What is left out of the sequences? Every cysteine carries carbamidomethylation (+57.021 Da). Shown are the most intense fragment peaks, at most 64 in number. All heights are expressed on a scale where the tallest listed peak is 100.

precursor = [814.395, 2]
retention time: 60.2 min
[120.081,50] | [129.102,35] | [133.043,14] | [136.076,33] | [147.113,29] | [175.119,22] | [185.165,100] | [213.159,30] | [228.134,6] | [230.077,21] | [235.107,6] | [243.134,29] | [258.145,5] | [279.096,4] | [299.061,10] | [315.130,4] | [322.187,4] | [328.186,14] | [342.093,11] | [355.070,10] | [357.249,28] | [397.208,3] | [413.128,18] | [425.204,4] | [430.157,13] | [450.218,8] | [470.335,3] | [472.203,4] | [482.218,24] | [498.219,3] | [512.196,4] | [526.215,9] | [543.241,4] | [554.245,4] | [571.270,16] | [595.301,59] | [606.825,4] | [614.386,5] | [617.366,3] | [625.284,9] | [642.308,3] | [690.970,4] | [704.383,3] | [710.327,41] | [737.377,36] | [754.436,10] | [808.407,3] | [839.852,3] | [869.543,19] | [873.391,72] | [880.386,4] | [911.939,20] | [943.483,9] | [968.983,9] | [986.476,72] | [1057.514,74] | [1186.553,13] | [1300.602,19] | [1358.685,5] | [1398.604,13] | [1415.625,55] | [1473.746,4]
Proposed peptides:
1. VIDNEALYDICFR (tentative, 50%)
2. VLDNEALYDICFR (tentative, 50%)
Mass alone cannot separate the I and L versions.
Neutral mass: 1626.775 Da
Annotation (best match): {"a2": 185.165, "y8": 1057.514, "y6": 873.391, "y7": 986.476, "y4": 595.301, "y11": 1415.625, "F immonium": 120.081, "y5": 710.327, "b7-H2O": 737.377, "Y immonium": 136.076, "b2": 213.159, "y3": 482.218, "y1": 175.119, "int. DN": 230.077, "y10": 1300.602, "b5": 571.270, "b3": 328.186, "C(cam) immonium": 133.043, "int. DNEA": 430.157, "y9": 1186.553, "y11-NH3": 1398.604, "b6-NH3": 625.284, "int. NEA": 315.130, "int. YD": 279.096, "b5-NH3": 554.245, "y2": 322.187, "b4-NH3": 425.204, "int. IDNE": 472.203, "b6": 642.308}

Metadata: Peptides were generated by digestion with trypsin. Measured on Q Exactive HF.